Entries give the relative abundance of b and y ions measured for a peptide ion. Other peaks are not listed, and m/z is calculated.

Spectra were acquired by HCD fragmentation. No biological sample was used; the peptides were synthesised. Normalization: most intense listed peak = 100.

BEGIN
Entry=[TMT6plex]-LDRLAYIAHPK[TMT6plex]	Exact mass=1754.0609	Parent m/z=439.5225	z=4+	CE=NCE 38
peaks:
473.328(100) [y2]
376.276(69) [y1]
537.829(56) [b7²⁺]
481.287(51) [b6²⁺]
573.348(49) [b8²⁺]
237.168(45) [y2²⁺]
399.755(11) [b5²⁺]
961.567(9) [b6]
458.281(6) [b2]
1145.688(5) [b8]
307.695(4) [b3²⁺]
1074.651(4) [b7]
305.697(3) [y3²⁺]
641.877(3) [b9²⁺]
343.254(2) [b1]
798.503(2) [b5]
610.387(1) [y3]
END

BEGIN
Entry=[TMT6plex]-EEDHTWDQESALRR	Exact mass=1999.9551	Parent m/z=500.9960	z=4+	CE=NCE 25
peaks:
430.241(100) [y7²⁺]
370.674(80) [b4²⁺]
487.754(79) [y8²⁺]
301.690(61) [y5²⁺]
488.255(60) [b2]
175.119(41) [y1]
421.198(34) [b5²⁺]
466.901(13) [y11³⁺]
359.213(10) [b1]
505.243(10) [y12³⁺]
331.220(5) [y2]
366.212(5) [y6²⁺]
258.174(4) [y4²⁺]
222.656(2) [y3²⁺]
444.304(2) [y3]
END

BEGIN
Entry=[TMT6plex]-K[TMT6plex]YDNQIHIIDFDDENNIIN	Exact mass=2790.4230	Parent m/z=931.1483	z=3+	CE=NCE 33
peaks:
679.385(100) [b7²⁺]
735.927(51) [b8²⁺]
610.856(45) [b6²⁺]
792.469(43) [b9²⁺]
849.983(38) [b10²⁺]
554.314(28) [b5²⁺]
433.263(26) [b3²⁺]
246.145(18) [y2]
865.518(18) [b3]
1038.544(18) [b13²⁺]
981.030(17) [b12²⁺]
1103.065(15) [b14²⁺]
1220.704(14) [b6]
133.061(13) [y1]
1217.108(13) [b16²⁺]
1160.087(12) [b15²⁺]
923.517(8) [b11²⁺]
1107.620(6) [b5]
587.428(5) [b1]
1357.763(4) [b7]
490.284(2) [b4²⁺]
979.561(2) [b4]
END

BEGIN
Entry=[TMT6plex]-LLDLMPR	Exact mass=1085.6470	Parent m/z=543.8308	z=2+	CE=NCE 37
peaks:
571.365(100) [b3]
516.296(95) [y4]
684.449(44) [b4]
815.490(27) [b5]
272.172(18) [y2]
343.254(18) [b1]
175.119(16) [y1]
744.407(14) [y6]
456.338(10) [b2]
631.323(7) [y5]
403.212(4) [y3]
END

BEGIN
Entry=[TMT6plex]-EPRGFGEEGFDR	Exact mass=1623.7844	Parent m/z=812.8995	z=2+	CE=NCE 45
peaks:
175.119(100) [y1]
359.213(52) [b1]
494.236(28) [y4]
1013.432(18) [y9]
633.797(12) [y11²⁺]
623.278(11) [y5]
290.146(6) [y2]
809.342(6) [y7]
956.411(5) [y8]
501.764(4) [b7²⁺]
594.796(4) [b9²⁺]
725.844(4) [b11²⁺]
1002.521(4) [b7]
437.214(3) [y3]
456.266(3) [b2]
566.285(3) [b8²⁺]
612.367(3) [b3]
752.321(3) [y6]
1131.563(3) [b8]
1188.585(3) [b9]
585.270(1) [y10²⁺]
668.330(1) [b10²⁺]
873.478(1) [b6]
END

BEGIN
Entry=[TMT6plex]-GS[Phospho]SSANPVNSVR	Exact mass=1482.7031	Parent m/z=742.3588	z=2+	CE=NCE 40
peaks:
175.119(100) [y1]
671.383(45) [y6]
287.192(39) [b1]
813.334(36) [b6]
1030.528(30) [y10]
361.219(15) [y3]
943.496(15) [y9]
274.187(13) [y2]
475.262(13) [y4]
856.464(12) [y8]
785.426(10) [y7]
454.190(8) [b2]
699.291(6) [b5]
574.331(5) [y5]
541.222(3) [b3]
END

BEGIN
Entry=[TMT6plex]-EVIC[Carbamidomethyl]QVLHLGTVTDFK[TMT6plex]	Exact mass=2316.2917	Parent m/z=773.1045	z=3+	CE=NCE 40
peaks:
859.455(100) [b5]
571.365(80) [b3]
523.344(75) [y2]
958.523(66) [b6]
458.281(53) [b2]
731.396(48) [b4]
1071.607(39) [b7]
376.276(34) [y1]
996.556(34) [y7]
739.419(29) [y4]
359.213(25) [b1]
638.371(17) [y3]
1109.640(13) [y8]
740.413(11) [b11²⁺]
930.516(11) [y14²⁺]
604.837(10) [b8²⁺]
838.487(10) [y5]
939.535(7) [y6]
1246.699(4) [y9]
689.889(3) [b10²⁺]
623.853(2) [y9²⁺]
661.379(2) [b9²⁺]
840.471(1) [b13²⁺]
1359.783(1) [y10]
END

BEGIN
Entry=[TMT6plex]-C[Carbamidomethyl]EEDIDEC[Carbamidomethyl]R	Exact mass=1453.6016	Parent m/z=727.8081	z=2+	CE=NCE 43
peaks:
763.313(100) [b4]
175.119(88) [y1]
335.150(79) [y2]
464.192(74) [y3]
692.303(48) [y5]
991.424(42) [b6]
390.201(28) [b1]
519.243(25) [b2]
648.286(13) [b3]
876.397(11) [b5]
936.373(8) [y7]
579.219(7) [y4]
1120.467(7) [b7]
807.330(6) [y6]
END

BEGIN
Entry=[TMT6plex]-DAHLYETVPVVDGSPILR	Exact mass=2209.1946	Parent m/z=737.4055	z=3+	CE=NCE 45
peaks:
277.150(100) [b3²⁺]
553.293(83) [b3]
416.234(58) [b2]
333.692(36) [b4²⁺]
345.197(27) [b1]
175.119(26) [y1]
642.393(25) [y6]
666.377(15) [b4]
415.224(9) [b5²⁺]
1052.610(8) [y10]
498.340(6) [y4]
856.489(6) [y8]
479.745(5) [b6²⁺]
288.203(4) [y2]
757.420(4) [y7]
829.441(3) [b5]
955.557(2) [y9]
958.483(2) [b6]
585.372(1) [y5]
END

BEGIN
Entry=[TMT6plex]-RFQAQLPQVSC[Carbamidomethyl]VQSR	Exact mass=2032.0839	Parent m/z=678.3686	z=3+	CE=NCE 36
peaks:
430.751(100) [b5²⁺]
1060.520(98) [y9]
736.341(50) [y6]
835.409(44) [y7]
487.293(40) [b6²⁺]
860.494(38) [b5]
599.848(36) [b8²⁺]
963.468(24) [y8]
973.578(22) [b6]
175.119(17) [y1]
530.764(16) [y9²⁺]
535.819(12) [b7²⁺]
649.309(9) [y5]
732.435(9) [b4]
366.721(8) [b4²⁺]
489.278(8) [y4]
1173.604(7) [y10]
390.210(6) [y3]
1198.689(6) [b8]
262.151(5) [y2]
929.993(5) [b14²⁺]
331.203(4) [b3²⁺]
386.271(4) [b1]
533.340(4) [b2]
692.899(4) [b10²⁺]
772.914(4) [b11²⁺]
661.398(3) [b3]
193.639(2) [b1²⁺]
651.335(2) [y11²⁺]
822.448(2) [b12²⁺]
886.477(2) [b13²⁺]
1301.663(2) [y11]
1372.700(1) [y12]
END

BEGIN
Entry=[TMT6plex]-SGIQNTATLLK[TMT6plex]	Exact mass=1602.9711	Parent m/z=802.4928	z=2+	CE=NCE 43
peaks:
374.224(100) [b2]
376.276(90) [y1]
487.308(63) [b3]
317.202(44) [b1]
489.360(44) [y2]
615.366(40) [b4]
729.409(32) [b5]
830.457(21) [b6]
602.444(19) [y3]
901.494(19) [b7]
1002.542(18) [b8]
703.492(17) [y4]
774.529(12) [y5]
875.576(6) [y6]
989.619(6) [y7]
1115.626(6) [b9]
1117.678(4) [y8]
1228.710(3) [b10]
1287.783(2) [y10]
END

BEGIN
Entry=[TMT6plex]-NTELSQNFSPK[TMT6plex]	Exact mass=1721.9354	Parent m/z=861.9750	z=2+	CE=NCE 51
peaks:
574.303(100) [b3]
344.213(87) [b1]
445.261(52) [b2]
473.328(43) [y2]
376.276(35) [y1]
687.387(21) [b4]
774.419(12) [b5]
560.361(5) [y3]
902.478(3) [b6]
1016.521(2) [b7]
END